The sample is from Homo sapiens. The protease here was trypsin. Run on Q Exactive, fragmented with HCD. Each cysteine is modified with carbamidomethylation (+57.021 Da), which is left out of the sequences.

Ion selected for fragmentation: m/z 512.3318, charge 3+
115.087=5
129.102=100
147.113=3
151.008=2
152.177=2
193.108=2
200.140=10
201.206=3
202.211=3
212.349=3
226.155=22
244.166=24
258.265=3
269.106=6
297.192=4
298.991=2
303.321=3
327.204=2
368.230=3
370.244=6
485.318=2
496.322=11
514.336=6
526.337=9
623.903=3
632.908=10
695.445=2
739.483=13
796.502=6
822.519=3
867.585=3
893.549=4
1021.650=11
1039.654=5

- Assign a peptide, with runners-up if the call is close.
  {"AAKPKTAKPKAAKPK": 0.99}

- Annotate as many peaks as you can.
  y1 +K	147.113
y2 +P	244.166
y5 +AAK	514.336
y7 +PK	739.483
y7++	370.244
y8 +K	867.585
y10 +TA	1039.654
y12++ +PK	632.908
b4	368.230
b5 +K	496.322
b8 +TAK	796.502
b9 +P	893.549
b10 +K	1021.650
y1-H2O	129.102
y2-H2O	226.155
y12-H2O++	623.903
a2	115.087
int AKP	297.192
int PKT	327.204
int PKTAK	526.337

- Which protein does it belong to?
  Histone H1.4 (H1-4, P10412), residues 198 to 212.

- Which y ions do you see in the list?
  y1, y2, y5, y7, y8, y10 and y12.